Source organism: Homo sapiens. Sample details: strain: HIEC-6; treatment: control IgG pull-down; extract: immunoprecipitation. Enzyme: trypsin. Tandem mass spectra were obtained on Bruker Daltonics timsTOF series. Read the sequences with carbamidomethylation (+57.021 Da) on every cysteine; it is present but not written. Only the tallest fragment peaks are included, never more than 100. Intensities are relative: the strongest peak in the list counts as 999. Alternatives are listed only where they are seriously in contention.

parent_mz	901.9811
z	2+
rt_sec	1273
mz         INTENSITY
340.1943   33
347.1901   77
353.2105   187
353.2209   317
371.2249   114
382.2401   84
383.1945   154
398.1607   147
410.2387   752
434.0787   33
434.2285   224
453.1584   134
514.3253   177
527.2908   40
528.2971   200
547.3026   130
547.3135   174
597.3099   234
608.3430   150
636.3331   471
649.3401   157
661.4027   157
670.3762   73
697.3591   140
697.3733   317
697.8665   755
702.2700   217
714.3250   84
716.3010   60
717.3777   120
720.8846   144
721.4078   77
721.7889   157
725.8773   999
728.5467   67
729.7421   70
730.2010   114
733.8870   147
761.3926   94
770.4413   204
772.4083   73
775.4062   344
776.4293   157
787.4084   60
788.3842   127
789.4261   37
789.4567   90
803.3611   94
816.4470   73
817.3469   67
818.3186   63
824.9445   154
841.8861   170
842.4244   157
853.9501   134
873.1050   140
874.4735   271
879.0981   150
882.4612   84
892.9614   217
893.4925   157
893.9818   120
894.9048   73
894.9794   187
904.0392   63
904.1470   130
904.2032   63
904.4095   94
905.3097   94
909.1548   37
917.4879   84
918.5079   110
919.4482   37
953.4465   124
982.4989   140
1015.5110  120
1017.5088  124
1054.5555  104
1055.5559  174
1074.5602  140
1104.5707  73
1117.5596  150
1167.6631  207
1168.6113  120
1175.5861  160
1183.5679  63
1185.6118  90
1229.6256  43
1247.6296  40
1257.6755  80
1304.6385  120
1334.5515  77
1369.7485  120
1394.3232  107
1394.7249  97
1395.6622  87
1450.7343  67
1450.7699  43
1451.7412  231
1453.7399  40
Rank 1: (+26)-AGVVGPELHEQLLSAEK
Conf.: 90%
Mods: an acetaldehyde adduct on the N-terminus
Intensity explained: 34%
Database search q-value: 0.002
From protein: Plectin (PLEC, Q15149)
Residues: 3552-3568
Taxon: Homo sapiens
Ions assigned:
725.8773,y13++
410.2387,b5
636.3331,b7
775.4062,y14++
353.2209,b4
697.3733,y12++
434.2285,y4
770.4413,y7-H2O
547.3135,y5
383.1945,VGPE internal
824.9445,y15++
608.3430,a7
717.3777,y13-NH3++
1015.5110,b10
1369.7485,b13
1054.5555,y9
917.4879,y8
347.1901,y3
816.4470,y15-NH3++
1450.7699,y13